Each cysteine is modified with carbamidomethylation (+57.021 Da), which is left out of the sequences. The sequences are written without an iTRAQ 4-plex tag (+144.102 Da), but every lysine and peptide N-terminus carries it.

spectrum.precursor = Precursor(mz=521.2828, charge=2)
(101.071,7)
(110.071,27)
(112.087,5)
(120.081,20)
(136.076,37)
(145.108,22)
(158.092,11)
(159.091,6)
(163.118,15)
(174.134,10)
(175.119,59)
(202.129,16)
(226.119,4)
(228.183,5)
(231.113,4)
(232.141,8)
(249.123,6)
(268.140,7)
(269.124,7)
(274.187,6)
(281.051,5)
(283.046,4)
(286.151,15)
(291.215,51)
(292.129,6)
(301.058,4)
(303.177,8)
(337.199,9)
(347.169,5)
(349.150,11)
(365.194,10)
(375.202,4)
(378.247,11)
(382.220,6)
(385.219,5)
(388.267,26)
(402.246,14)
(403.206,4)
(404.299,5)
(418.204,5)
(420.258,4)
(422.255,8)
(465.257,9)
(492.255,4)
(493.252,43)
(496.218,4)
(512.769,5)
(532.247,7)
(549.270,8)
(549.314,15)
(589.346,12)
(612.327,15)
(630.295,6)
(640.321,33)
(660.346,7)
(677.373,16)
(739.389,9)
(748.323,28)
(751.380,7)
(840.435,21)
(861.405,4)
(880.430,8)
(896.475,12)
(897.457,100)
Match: GYQFVQR
Confidence in the match: 99%
Not ruled out: none
Chemical formula: C45[13C]3H72N13[15N]O12 | Calculated monoisotopic mass: 1040.5525 Da | Mass error: -1.4 ppm | Bonds covered: 6 of 6 | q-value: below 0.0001 | Measured neutral mass: 1040.551 Da | Stretches of unproven order: none
Peaks accounted for: {"101.07": "imm Q", "112.09": "imm R-NH3", "120.08": "imm F", "136.08": "imm Y", "145.11": "whole tag", "158.09": "y1-NH3+", "174.13": "a1+", "175.12": "y1+", "202.13": "b1+", "286.15": "y2-NH3+", "292.13": "internal-YQ", "303.18": "y2+", "337.20": "a2+", "365.19": "b2+", "375.20": "internal-QFV", "385.22": "y3-NH3+", "402.25": "y3+", "465.26": "a3+", "493.25": "b3+", "512.77": "precursor-NH3++", "549.31": "y4+", "612.33": "a4+", "640.32": "b4+", "660.35": "y5-NH3+", "677.37": "y5+", "739.39": "b5+", "840.44": "y6+"}

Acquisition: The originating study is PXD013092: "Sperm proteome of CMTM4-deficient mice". The specimen is from Mus musculus. Recorded for this sample: material: sperm; itraq mix: Cmtm4 knockout and wild type. Cleavage enzyme: trypsin. MS used: Q Exactive.